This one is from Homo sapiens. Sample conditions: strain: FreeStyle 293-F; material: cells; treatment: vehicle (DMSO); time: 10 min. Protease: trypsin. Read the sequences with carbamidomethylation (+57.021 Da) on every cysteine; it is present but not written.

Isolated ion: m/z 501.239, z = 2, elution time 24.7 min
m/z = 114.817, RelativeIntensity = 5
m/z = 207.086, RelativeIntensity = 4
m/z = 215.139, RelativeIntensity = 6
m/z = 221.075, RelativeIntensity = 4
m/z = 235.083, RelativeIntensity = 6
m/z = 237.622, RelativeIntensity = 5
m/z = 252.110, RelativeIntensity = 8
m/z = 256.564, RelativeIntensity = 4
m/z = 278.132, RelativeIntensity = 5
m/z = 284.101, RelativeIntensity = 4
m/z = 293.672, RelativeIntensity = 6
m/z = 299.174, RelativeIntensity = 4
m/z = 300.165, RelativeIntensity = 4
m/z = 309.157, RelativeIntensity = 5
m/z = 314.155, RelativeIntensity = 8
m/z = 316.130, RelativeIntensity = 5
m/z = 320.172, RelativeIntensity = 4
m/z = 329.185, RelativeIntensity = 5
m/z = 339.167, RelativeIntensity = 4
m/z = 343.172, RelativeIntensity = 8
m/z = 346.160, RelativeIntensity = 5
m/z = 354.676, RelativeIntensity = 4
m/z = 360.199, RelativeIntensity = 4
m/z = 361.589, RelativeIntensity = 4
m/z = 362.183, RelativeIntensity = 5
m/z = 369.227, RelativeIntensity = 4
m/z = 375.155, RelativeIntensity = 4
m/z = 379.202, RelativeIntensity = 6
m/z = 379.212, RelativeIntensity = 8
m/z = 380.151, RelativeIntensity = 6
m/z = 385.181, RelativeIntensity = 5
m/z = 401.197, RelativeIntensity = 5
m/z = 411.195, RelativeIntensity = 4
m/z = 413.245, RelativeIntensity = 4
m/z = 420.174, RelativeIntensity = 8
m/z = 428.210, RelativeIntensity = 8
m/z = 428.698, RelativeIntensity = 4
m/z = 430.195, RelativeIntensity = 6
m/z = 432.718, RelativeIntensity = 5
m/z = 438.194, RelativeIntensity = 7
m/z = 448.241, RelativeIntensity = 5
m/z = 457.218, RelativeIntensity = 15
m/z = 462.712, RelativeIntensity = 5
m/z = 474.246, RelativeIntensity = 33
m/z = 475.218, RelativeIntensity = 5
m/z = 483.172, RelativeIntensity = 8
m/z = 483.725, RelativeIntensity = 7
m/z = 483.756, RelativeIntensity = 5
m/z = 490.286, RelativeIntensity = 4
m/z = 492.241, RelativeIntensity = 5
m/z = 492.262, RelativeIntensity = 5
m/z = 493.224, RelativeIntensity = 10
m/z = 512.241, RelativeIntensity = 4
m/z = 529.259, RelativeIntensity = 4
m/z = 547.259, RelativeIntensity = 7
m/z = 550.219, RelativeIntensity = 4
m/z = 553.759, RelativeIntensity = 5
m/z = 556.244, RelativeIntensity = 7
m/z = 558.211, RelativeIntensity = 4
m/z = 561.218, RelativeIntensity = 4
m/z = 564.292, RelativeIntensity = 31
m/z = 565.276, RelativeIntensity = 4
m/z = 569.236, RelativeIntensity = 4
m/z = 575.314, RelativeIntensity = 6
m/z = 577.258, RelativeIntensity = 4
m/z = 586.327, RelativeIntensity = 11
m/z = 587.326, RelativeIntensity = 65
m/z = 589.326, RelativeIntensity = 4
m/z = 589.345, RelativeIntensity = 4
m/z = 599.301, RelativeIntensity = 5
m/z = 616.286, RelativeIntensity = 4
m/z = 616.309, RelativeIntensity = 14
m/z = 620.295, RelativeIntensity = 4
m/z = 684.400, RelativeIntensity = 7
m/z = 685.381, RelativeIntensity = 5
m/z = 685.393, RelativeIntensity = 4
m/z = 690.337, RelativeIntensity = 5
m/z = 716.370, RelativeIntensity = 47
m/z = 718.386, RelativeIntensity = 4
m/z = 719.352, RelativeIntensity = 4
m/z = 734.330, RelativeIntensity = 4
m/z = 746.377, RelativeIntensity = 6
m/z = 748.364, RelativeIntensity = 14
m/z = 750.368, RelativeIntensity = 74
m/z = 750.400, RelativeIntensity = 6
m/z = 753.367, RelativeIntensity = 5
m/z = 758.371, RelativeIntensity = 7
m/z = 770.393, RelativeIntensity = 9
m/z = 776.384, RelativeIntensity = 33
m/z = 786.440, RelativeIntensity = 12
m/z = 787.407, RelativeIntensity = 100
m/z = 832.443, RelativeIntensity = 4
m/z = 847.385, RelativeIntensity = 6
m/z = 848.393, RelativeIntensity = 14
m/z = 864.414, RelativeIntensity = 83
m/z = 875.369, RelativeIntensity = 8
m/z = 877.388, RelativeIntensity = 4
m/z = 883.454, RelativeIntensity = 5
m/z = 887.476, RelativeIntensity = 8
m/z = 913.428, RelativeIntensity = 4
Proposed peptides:
  HNWGQGFR (90%)
Mods: none
Formula: C45H60N16O11
Protein's organism: Homo sapiens
Measured neutral mass: 1000.463 Da
Order not fixed by the main ion series: G4-Q5, G6-R8
Fragment assignments: 235.083 b2-NH3, 252.110 b2, 362.183 y3-NH3, 379.212 y3, 420.174 b3-H2O, 432.718 y7++, 438.194 b3, 492.241 prec-H2O++, 547.259 y5-NH3, 564.292 y5, 750.368 y6, 847.385 y7-NH3, 864.414 y7